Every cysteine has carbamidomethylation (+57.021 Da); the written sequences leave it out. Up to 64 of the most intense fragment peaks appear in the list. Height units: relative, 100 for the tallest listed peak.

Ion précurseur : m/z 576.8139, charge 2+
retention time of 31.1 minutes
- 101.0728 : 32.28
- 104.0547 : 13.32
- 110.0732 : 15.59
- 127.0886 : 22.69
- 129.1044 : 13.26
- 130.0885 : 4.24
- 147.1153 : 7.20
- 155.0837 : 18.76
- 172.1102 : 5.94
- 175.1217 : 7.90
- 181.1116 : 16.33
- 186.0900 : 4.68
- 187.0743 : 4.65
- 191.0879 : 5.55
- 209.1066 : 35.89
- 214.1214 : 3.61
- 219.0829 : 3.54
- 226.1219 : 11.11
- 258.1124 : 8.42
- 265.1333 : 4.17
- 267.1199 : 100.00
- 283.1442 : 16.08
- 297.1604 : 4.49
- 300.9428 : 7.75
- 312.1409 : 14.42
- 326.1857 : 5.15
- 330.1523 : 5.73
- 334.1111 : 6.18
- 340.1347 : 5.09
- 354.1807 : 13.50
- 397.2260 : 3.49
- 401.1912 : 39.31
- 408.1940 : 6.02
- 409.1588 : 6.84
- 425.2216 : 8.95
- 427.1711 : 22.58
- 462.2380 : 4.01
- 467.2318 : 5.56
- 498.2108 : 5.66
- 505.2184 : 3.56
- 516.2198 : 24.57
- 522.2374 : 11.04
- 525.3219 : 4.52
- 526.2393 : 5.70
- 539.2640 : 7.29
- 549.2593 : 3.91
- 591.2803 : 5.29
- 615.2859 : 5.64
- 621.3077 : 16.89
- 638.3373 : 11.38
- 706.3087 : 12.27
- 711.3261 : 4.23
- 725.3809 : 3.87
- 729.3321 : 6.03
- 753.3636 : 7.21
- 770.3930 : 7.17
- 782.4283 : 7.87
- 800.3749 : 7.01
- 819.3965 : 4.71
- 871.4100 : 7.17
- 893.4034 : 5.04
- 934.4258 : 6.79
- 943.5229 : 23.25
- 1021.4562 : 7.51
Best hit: ADAIEQHQLK
Match probability: 80%
Neutral mass: 1151.613 Da
Ion assignments: 147.1153: y1, 525.3219: y4, 782.4283: y6, 187.0743: b2, 258.1124: b3, 129.1044: y1-H2O, 130.0885: y1-NH3, 101.0728: immonium Q, 110.0732: immonium H

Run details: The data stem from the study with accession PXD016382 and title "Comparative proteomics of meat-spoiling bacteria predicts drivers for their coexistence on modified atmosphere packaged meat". Sample details: material: bacterial cells; medium: meat simulation medium; time: exponential growth phase. The proteins underwent trypsin digestion. Fragmentation: HCD; instrument: Q Exactive HF-X.